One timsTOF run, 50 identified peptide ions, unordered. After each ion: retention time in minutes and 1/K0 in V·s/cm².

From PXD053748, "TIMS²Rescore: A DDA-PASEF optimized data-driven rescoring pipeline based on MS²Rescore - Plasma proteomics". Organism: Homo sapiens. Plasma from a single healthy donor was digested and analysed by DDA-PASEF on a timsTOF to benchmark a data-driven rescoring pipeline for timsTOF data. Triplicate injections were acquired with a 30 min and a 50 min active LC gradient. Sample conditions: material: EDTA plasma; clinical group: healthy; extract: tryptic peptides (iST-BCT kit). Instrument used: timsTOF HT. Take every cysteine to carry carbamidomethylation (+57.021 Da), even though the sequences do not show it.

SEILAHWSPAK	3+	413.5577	36.7	0.787
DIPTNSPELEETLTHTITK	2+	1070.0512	49.2	1.233
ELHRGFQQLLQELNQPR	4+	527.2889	49.2	0.803
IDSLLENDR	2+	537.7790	30.7	0.867
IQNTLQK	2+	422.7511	9.4	0.766
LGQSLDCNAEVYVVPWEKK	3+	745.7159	48.9	1.027
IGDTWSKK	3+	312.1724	10.7	0.655
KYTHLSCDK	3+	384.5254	5.8	0.761
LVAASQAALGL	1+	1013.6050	49.4	1.268
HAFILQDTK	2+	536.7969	26.8	0.868
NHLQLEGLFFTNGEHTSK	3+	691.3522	48.2	1.016
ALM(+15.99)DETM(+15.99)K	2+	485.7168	7.0	0.801
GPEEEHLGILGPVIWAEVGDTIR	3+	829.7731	52.0	0.976
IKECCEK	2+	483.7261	2.0	0.824
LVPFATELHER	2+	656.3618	44.3	0.991
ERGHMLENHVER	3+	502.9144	7.7	0.781
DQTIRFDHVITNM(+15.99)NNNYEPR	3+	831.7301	42.8	0.912
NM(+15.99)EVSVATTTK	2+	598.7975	14.6	0.889
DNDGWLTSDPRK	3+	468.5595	29.6	0.769
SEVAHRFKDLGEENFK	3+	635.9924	29.5	0.879
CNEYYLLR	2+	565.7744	41.0	0.915
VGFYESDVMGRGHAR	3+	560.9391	30.4	0.822
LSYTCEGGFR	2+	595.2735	30.8	0.883
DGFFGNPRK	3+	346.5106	24.2	0.699
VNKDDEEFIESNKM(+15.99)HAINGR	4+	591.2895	22.3	0.874
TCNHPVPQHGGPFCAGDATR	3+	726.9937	20.3	0.890
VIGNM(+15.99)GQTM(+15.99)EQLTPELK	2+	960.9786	40.3	1.144
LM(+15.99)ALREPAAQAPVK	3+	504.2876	29.4	0.843
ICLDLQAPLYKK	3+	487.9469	47.7	0.820
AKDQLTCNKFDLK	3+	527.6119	26.0	0.801
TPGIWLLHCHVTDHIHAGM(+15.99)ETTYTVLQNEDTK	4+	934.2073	47.8	0.999
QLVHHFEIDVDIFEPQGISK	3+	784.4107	51.0	0.962
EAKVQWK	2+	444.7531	11.6	0.810
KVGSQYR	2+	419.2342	3.4	0.768
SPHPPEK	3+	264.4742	5.2	0.642
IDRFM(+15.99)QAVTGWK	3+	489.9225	39.7	0.787
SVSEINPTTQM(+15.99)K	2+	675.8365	18.7	0.948
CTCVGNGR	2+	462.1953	3.8	0.788
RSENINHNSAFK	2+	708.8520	7.5	0.963
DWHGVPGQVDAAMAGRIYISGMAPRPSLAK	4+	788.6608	49.7	1.058
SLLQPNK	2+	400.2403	18.6	0.754
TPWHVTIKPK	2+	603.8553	27.0	0.945
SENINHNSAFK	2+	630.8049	10.5	0.942
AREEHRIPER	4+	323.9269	5.7	0.669
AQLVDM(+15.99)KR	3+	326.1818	7.6	0.670
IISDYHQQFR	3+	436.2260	24.3	0.788
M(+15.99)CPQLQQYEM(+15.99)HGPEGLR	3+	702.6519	35.4	0.916
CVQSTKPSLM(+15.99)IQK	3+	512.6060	23.1	0.817
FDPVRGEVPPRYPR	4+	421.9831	34.0	0.776
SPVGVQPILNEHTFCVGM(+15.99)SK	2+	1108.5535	47.8	1.240